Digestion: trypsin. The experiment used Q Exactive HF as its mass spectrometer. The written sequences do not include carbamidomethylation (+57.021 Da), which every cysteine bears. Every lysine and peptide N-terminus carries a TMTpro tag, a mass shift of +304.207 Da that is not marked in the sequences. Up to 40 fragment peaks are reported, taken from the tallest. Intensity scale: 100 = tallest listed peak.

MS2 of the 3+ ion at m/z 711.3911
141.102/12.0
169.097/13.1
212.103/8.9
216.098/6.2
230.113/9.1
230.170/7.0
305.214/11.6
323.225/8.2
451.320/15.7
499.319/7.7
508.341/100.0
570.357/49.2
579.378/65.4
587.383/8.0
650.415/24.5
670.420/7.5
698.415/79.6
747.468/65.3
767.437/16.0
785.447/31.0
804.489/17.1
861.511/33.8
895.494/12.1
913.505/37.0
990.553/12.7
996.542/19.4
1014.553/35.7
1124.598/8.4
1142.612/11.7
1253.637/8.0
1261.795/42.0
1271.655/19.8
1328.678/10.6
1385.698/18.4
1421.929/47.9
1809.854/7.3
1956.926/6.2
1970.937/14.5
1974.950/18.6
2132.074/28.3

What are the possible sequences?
{"PPAQSQTQEGGPAAGK": 0.99}

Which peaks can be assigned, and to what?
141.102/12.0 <internal-PA-CO>
169.097/13.1 <internal-PA>
212.103/8.9 <internal-GGP>
216.098/6.2 <internal-QS>
230.113/9.1 <internal-QT>
230.170/7.0 <unassigned>
305.214/11.6 <tag ion>
323.225/8.2 <unassigned>
451.320/15.7 <y1+>
499.319/7.7 <b2+>
508.341/100.0 <y2+>
570.357/49.2 <b3+>
579.378/65.4 <y3+>
587.383/8.0 <unassigned>
650.415/24.5 <y4+>
670.420/7.5 <a4+>
698.415/79.6 <b4+>
747.468/65.3 <y5+>
767.437/16.0 <b5-H2O+>
785.447/31.0 <b5+>
804.489/17.1 <y6+>
861.511/33.8 <y7+>
895.494/12.1 <b6-H2O+>
913.505/37.0 <b6+>
990.553/12.7 <y8+>
996.542/19.4 <b7-H2O+>
1014.553/35.7 <b7+>
1124.598/8.4 <b8-H2O+>
1142.612/11.7 <b8+>
1253.637/8.0 <b9-H2O+>
1261.795/42.0 <unassigned>
1271.655/19.8 <b9+>
1328.678/10.6 <b10+>
1385.698/18.4 <b11+>
1421.929/47.9 <unassigned>
1809.854/7.3 <unassigned>
1956.926/6.2 <unassigned>
1970.937/14.5 <unassigned>
1974.950/18.6 <unassigned>
2132.074/28.3 <unassigned>

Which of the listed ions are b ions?
b2, b3, b4, b5, b6, b7, b8, b9, b10 and b11.

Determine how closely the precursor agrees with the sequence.
Theory gives m/z 711.3912; the error is then -0.2 ppm.

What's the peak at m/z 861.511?
Peak at m/z 861.511, assigned y7+: the last 7 residues (GGPAAGK), charge 1+.

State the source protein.
Microtubule-associated protein 6 (Map6, Q63560), residues 257 to 272.